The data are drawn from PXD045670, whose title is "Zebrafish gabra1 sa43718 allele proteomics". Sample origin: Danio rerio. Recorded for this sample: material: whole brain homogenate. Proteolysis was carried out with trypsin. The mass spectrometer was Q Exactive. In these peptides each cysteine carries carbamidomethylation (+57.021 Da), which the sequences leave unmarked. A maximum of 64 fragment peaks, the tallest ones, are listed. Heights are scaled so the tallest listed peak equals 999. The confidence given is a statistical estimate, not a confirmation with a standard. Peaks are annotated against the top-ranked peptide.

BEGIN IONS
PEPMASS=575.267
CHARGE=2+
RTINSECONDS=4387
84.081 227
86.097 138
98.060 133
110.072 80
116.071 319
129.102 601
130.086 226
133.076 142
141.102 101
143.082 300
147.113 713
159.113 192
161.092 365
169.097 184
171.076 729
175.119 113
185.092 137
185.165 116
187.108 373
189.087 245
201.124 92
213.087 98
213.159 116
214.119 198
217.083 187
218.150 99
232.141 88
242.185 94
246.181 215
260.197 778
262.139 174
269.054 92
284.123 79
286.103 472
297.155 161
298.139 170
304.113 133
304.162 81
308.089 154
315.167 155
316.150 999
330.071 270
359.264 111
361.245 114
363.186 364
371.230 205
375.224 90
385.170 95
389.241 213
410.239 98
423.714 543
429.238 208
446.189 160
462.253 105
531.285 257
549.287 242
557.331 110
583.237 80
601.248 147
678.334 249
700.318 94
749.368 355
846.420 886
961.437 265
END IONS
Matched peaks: Imm-K-NH3 84.081, y1-H2O 129.102, y1-NH3 130.086, int. PA-CO 141.102, y1 147.113, a2 161.092, int. PA 169.097, b2-H2O 171.076, int. DP-CO 185.092, b2 189.087, int. DP 213.087, int. TD 217.083, y2 246.181, int. DPA 284.123, b3-H2O 286.103, int. PAE 298.139, b3 304.113, int. SEV 316.150, y3 375.224, int. TDPA 385.170, y8++ 423.714, y4 462.253, y5 549.287, b6-H2O 583.237, b6 601.248, y6 678.334, y7 749.368, y8 846.420
Possible peptides: {"STDPAESSEVK": "secure"}
Mods: none; Chemical formula: C46H76N12O22; Theoretical neutral mass: 1148.5197 Da; Explained intensity: 57%; Cleavages seen: 9 of 10; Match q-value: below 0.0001; Protein's organism: Danio rerio; Order not fixed by the main ion series: S1-T2